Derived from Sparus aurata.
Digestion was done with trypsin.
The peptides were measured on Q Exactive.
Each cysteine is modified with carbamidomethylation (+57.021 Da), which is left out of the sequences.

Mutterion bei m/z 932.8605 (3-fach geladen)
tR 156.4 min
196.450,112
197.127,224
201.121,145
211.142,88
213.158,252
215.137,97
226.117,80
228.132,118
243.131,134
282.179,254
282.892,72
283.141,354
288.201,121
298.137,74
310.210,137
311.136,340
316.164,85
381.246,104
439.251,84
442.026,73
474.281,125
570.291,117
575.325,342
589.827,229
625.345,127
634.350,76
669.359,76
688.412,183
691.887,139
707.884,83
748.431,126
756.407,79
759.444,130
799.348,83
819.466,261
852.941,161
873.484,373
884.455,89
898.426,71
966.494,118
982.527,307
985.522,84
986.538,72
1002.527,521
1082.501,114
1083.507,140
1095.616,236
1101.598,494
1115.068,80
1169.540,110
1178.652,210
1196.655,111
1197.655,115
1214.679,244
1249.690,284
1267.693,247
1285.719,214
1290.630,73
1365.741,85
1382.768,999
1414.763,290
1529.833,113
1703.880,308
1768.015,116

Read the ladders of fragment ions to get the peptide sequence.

The precursor at m/z 932.8605, charge 3+, has a neutral mass of 2795.560 Da.

y series | from C-terminus | start H2O + H+ (19.018):
y2 288.201: +269.183 = possibly L/I + R (order not shown)
y3 474.281: +186.080 = W
y4 575.325: +101.044 = T
y5 688.412: +113.087 = L/I
y6 759.444: +71.032 = A
y7 873.484: +114.040 = N
y8 1002.527: +129.043 = E
y9 1101.598: +99.071 = V
y10 1214.679: +113.081 = L/I
y11 1285.719: +71.040 = A
y12 1382.768: +97.049 = P
y13 1529.833: +147.065 = F
Taking the last y ion from MH+ leaves 1266.73 = unidentified residues

Reading from the N-terminal end, the b series starts at a proton (1.007):
b2 213.158: +212.151 = possibly L/I + V (order not shown)
b? 748.431: +535.273 = unidentified residues
b? 819.466: +71.035 = A
b? 982.527: +163.061 = Y
b? 1095.616: +113.089 = L/I
b? 1196.655: +101.039 = T
b? 1267.693: +71.038 = A
b? 1414.763: +147.070 = F

The steps fix (212.151 Da)(535.273 Da)AYLTAFPALVENALTW(269.183 Da), where a mass stands for residues that they leave open. L = Leu or Ile.

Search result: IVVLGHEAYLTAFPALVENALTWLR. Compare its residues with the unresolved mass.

IV weighs 212.152, for the gap of 212.151.
VLGHE weighs 535.275, for the gap of 535.273.
LR weighs 269.185, for the gap of 269.183.
Calculated mass 2795.537 Da; observed 2795.560 Da.

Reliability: 90%
Ions assigned:
197.127 int LT-H2O
213.158 b2+
215.137 int LT
282.179 int PAL
288.201 y2+
316.164 int AFP
381.246 int PALV
474.281 y3+
575.325 y4+
589.827 b11-H2O++
625.345 b12-H2O++
634.350 b12++
688.412 y5+
691.887 y12++
707.884 b13++
748.431 b7+
756.407 b14++
759.444 y6+
819.466 b8+
873.484 y7+
982.527 b9+
1002.527 y8+
1095.616 b10+
1101.598 y9+
1178.652 b11-H2O+
1196.655 b11+
1197.655 y10-NH3+
1214.679 y10+
1249.690 b12-H2O+
1267.693 b12+
1285.719 y11+
1365.741 y12-NH3+
1382.768 y12+
1414.763 b13+
1529.833 y13+